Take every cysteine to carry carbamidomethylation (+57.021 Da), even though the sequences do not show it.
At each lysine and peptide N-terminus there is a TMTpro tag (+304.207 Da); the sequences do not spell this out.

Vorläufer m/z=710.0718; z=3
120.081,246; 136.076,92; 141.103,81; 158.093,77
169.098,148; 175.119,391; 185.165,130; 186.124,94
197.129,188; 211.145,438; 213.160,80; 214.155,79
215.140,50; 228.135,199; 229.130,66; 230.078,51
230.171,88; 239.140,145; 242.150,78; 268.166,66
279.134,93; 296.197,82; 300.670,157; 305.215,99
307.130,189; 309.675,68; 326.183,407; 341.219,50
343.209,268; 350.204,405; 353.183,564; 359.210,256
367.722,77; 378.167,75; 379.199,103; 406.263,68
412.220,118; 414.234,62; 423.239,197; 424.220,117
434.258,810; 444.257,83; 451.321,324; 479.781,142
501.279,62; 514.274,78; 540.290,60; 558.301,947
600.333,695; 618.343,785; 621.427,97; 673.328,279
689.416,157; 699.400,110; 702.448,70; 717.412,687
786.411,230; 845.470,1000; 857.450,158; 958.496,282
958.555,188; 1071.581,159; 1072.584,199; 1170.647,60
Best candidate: EPSVQLVLTALDGGTPAR
Conf.: firm
Mods: only the fixed ones
Monoisotopic mass: 2127.1860 Da
Intensity explained: 69%
Cleavages seen: 15 of 17
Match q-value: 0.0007
Taxon: Rattus norvegicus
What each peak is: 845.470 b5; 558.301 y6; 434.258 b1; 618.343 b3; 600.333 b3-H2O; 717.412 b4; 326.183 y3-NH3; 175.119 y1; 958.496 y10; 673.328 y7; 343.209 y3; 786.411 y8; 228.135 internal-VQ; 1072.584 y11 isotope; 958.555 b6; 197.129 internal-LT-H2O; 1071.581 y11; 857.450 y9; 689.416 a4; 169.098 internal-PA; 185.165 internal-LV-CO; 412.220 internal-PSVQ; 699.400 b4-H2O; 305.215 tag ion; 444.257 y4; 141.103 internal-PA-CO; 213.160 internal-LV; 214.155 internal-QL-CO; 242.150 internal-QL; 158.093 y1-NH3; 406.263 a1; 229.130 y2-NH3; 501.279 y5; 1170.647 y12; 540.290 y6-H2O; 230.078 internal-DGG; 341.219 internal-VQL; 215.140 internal-LT

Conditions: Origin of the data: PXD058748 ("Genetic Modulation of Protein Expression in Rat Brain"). Derived from Rattus norvegicus. Proteins were proteolysed with trypsin. Acquisition details: instrument Orbitrap Fusion, fragmentation HCD.